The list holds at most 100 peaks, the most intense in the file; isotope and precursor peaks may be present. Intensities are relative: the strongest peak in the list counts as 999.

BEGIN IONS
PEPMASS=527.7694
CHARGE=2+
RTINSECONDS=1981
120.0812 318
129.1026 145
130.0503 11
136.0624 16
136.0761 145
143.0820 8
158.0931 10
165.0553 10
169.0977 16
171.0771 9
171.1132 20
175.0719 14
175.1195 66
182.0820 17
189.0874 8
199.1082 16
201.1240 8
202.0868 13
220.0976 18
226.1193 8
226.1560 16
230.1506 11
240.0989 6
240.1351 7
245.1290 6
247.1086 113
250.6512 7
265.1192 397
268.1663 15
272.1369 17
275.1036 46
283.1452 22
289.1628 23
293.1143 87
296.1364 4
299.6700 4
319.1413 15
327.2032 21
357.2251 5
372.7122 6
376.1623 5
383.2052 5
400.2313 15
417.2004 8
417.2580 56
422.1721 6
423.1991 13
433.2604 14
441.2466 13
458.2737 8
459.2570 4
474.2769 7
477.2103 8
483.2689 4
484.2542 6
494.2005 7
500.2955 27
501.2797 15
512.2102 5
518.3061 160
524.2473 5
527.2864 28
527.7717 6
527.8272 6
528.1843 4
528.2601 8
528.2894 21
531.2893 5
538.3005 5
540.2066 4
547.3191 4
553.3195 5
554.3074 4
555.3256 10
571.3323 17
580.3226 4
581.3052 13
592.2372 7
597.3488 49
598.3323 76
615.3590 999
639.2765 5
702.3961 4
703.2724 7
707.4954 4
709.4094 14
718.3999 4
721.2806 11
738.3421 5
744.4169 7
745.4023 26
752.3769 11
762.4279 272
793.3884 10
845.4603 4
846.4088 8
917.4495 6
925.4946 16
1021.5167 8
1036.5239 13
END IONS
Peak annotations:
y1 +R	175.12
y2 +N	289.16
y3 +K	417.26
y4 +T	518.31
y5 +P	615.36
y6 +F	762.43
y7 +Y	925.49
b2 +EY	293.11
y1-17	158.09
y2-17	272.14
y3-17	400.23
y4-18	500.30
y4-17	501.28
y4-18^2+	250.65
y5-18	597.35
y5-17	598.33
y5-17^2+	299.67
y6-18	744.42
y6-17	745.40
y6-18^2+	372.71
b2-18	275.10
b3-18	422.17
a2	265.12
parent^2+	527.77
internal PT-28	171.11
internal PT	199.11
internal TK	230.15
internal FP	245.13
internal PTK	327.20
internal PTKN	441.25
immonium F	120.08
immonium Y	136.08
Proposed peptide: EYFPTKNR
Confidence in the match: very strong
Formula: C48H71N13O14
Precursor mass error: -0.1 ppm
Share of listed intensity explained: 77%
Bond coverage: 7 of 7
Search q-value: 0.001
Protein match: Inactive glycosyltransferase 25 family member 3 (CERCAM, Q5T4B2)
Observed mass: 1053.524 Da

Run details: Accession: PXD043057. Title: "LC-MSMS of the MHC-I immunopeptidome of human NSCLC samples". The sample was sourced from Homo sapiens. Recorded for this sample: material: lung tumor tissue; clinical group: non-small cell lung carcinoma; extract: MHC class I immunoprecipitation (W6/32), eluted peptides. No protease was added before measurement. The instrument used was orbitrap.